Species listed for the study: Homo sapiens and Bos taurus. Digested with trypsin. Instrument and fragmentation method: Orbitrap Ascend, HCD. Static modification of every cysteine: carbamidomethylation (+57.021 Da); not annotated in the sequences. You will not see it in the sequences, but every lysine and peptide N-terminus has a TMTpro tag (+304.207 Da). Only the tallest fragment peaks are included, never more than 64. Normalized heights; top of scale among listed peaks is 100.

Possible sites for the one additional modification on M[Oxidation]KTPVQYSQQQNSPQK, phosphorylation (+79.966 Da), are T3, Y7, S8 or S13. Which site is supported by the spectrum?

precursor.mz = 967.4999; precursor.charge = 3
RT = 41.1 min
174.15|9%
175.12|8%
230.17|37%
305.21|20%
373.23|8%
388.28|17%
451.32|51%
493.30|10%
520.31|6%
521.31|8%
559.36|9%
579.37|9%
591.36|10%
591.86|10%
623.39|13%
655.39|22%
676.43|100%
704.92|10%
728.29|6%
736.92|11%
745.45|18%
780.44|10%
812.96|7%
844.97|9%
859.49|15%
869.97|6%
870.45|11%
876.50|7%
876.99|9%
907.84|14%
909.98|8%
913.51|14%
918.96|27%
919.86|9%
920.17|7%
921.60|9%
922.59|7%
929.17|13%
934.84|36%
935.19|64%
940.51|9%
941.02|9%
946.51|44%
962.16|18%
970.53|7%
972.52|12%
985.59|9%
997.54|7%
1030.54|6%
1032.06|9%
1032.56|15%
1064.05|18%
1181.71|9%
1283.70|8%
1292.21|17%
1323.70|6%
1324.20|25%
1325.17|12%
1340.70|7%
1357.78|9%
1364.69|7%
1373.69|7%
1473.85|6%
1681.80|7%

It is S13, and not S8, that fits b8++ at 780.44 and b11++ at 972.52. Compatible with b7++ at 736.92, b8++ at 780.44 and b11++ at 972.52: S13. Not compatible: Y7. Modification at S13 explains b6++ at 655.39, b7++ at 736.92 and b11++ at 972.52; modification at T3 does not. Site: S13. Peptide: M[Oxidation]KTPVQYSQQQNS[Phospho]PQK.

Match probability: 99%
Ion assignments:
ion	m/z
y1 +K	451.32
y2 +Q	579.37
y3 +P	676.43
b3 +M[Oxidation]KT	985.59
b3++	493.30
b5 +PV	1181.71
b5++	591.36
b6++ +Q	655.39
b7++ +Y	736.92
b8++ +S	780.44
b11++ +QQQ	972.52
y4-H3PO4	745.45
y4-H3PO4++	373.23
y5-H3PO4	859.49
b13-H3PO4++	1064.05
parent-H3PO4+++	934.84
intact tag	305.21
b5++ isotope	591.86